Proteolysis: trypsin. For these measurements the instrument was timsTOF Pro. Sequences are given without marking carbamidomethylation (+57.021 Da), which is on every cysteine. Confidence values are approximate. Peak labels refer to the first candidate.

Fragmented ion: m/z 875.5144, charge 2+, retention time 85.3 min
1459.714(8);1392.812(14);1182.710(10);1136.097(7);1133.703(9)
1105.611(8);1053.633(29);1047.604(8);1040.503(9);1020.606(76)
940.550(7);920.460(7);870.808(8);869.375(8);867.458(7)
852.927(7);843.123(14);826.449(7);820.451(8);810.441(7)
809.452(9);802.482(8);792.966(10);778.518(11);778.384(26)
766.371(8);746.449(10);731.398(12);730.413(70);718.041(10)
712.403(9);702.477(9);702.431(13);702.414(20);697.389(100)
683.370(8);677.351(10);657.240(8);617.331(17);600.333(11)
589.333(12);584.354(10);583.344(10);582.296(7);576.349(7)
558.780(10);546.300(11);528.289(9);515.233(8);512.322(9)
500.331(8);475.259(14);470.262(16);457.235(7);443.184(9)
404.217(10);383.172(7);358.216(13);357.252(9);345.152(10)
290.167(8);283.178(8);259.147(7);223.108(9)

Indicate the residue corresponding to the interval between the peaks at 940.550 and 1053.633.
A residue mass of 113.084, that of leucine or isoleucine (L/I), matches the observed gap of 113.083.

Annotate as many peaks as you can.
404.217: y3 | 600.333: y5 | 697.389: y6 | 1020.606: y9 | 1133.703: y10 | 1392.812: y13 | 358.216: b3 | 546.300: b5 | 617.331: b6 | 730.413: b7 | 940.550: b9 | 1053.633: b10 | 792.966: y15-H2O 2+ | 528.289: b5-H2O | 712.403: b7-H2O | 809.452: b8-H2O | 589.333: a6 | 470.262: int PITSA | 583.344: int PITSAI

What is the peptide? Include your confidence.
FPITSAIPLLPPVEQK
Posterior probability: 98%
Other contenders: none in contention

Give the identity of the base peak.
The ion y6 gives the peak at m/z 697.389; it corresponds to the last 6 residues (PPVEQK), charge 1+.

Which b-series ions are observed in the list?
b3, b5, b6, b7, b9 and b10.

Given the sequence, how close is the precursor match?
The calculated value is m/z 875.5111, and the resulting error is +3.8 ppm.

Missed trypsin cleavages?
No missed sites.